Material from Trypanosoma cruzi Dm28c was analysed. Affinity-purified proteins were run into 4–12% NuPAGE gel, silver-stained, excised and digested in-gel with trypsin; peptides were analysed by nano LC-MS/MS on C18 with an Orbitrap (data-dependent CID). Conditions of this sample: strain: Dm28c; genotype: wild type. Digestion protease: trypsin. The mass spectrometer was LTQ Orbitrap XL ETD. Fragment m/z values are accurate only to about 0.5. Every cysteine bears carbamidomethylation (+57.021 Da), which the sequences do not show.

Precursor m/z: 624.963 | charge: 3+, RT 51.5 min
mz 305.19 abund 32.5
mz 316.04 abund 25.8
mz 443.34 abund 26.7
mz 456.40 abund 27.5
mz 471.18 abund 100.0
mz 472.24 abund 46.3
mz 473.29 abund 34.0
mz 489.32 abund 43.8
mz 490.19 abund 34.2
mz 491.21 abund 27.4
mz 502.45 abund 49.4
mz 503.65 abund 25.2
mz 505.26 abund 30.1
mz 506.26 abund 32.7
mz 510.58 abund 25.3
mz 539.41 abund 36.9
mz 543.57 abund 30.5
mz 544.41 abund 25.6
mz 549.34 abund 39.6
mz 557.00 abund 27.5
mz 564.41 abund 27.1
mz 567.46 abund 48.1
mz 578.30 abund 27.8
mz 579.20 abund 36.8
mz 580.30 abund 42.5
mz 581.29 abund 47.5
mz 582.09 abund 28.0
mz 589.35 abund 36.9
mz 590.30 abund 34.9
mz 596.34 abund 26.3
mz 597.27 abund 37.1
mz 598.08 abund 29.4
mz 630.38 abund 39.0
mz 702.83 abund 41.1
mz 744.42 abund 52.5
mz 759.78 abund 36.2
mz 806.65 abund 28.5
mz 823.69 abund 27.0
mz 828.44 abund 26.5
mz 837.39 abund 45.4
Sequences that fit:
1. SLGYGYVNFQNPADAEK	high
Mods: none
Elemental formula: C84H121N21O28
Intensity explained: 11%
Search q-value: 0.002
From protein: Polyadenylate-binding protein (TCDM_00069, V5DUJ1)
Protein's organism: Trypanosoma cruzi
Neutral mass: 1871.867 Da
Residues the ladder does not order: S1-V7, F9-Q10, P12-K17
Fragment assignments:
y6	630.38
y7	744.42
y9^2	510.58
y10^2	567.46